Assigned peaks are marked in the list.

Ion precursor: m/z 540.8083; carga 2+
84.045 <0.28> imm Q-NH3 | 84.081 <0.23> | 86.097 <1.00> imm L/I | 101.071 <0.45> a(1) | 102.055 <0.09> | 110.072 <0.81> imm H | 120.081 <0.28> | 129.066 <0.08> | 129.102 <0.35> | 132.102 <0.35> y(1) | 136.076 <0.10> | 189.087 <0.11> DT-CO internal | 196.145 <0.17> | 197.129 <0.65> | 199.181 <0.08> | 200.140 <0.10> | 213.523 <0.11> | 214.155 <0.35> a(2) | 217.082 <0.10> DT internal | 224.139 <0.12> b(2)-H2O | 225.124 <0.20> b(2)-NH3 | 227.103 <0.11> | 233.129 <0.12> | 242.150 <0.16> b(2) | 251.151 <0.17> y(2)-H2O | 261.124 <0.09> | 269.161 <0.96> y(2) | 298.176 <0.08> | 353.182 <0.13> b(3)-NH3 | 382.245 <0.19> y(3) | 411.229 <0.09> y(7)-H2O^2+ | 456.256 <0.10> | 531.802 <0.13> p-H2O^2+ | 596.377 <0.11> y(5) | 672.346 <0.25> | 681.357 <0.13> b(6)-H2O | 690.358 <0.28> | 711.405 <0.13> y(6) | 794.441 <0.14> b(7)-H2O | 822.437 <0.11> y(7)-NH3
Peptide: QLQDTLIHL, 0.99
Monoisotopic mass: 1079.5975 Da | Precursor error: +4.2 ppm | Explained intensity: 65% | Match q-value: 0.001 | Organism: Homo sapiens | Order taken from the database: Q1-L2, T5-L6

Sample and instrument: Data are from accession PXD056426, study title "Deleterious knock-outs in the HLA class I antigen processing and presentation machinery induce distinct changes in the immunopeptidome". Species sampled: Homo sapiens. Sample conditions: strain: HAP1; material: cultured cells; extract: HLA class I immunopeptides (W6/32 immunoprecipitation). Sample preparation did not include digestion with a protease. Measured on Q Exactive HF (HCD).